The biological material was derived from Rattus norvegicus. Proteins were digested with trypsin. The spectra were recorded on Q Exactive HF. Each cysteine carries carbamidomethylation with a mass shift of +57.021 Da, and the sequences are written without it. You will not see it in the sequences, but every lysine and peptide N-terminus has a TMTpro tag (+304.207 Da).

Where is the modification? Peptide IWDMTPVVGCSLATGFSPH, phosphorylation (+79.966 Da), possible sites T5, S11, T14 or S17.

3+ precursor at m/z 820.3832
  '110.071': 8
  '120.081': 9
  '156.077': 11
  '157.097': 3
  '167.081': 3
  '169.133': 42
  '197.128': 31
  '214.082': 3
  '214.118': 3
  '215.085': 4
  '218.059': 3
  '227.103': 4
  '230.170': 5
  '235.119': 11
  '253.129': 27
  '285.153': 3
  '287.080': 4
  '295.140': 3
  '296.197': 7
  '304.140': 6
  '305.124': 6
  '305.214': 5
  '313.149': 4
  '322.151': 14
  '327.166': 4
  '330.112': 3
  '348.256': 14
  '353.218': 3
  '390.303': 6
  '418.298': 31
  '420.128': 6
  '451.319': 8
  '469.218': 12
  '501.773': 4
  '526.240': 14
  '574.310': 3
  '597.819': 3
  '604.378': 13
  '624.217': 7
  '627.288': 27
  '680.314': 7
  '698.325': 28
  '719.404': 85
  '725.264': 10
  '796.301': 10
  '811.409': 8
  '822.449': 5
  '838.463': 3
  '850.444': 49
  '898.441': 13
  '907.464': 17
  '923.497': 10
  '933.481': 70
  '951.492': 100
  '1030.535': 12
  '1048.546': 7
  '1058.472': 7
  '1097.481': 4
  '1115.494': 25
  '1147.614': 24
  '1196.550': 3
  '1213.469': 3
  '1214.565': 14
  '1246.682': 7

The modification is on S17: IWDMTPVVGCSLATGFS(ph)PH. The site that agrees with y3 at 420.128 and y5 at 624.217 is S17 and not T14. The modification must be on S17, not on S11, to fit y5 at 624.217, y6 at 725.264 and y7 at 796.301. Take y6 at 725.264, b5 at 951.492 and b7 at 1147.614: this evidence fits S17 and not T5.

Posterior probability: 99%
Assignments: 156.077 [y1]; 253.129 [y2]; 420.128 [y3]; 624.217 [y5]; 725.264 [y6]; 796.301 [y7]; 1213.469 [y11]; 418.298 [b1]; 604.378 [b2]; 719.404 [b3]; 850.444 [b4]; 951.492 [b5]; 1048.546 [b6]; 1147.614 [b7]; 1246.682 [b8]; 235.119 [y2-H2O]; 322.151 [y3-H3PO4]; 469.218 [y4-H3PO4]; 526.240 [y5-H3PO4]; 627.288 [y6-H3PO4]; 698.325 [y7-H3PO4]; 811.409 [y8-H3PO4]; 898.441 [y9-H3PO4]; 1058.472 [y10-H3PO4]; 1115.494 [y11-H3PO4]; 1214.565 [y12-H3PO4]; 933.481 [b5-H2O]; 1030.535 [b6-H2O]; 390.303 [a1]; 822.449 [a4]; 923.497 [a5]; 157.097 [int. VG]; 169.133 [int. PV-CO]; 197.128 [int. PV]; 218.059 [int. GC]; 296.197 [int. PVV]; 353.218 [int. PVVG]; 110.071 [Imm-H]; 120.081 [Imm-F]; 305.214 [whole tag]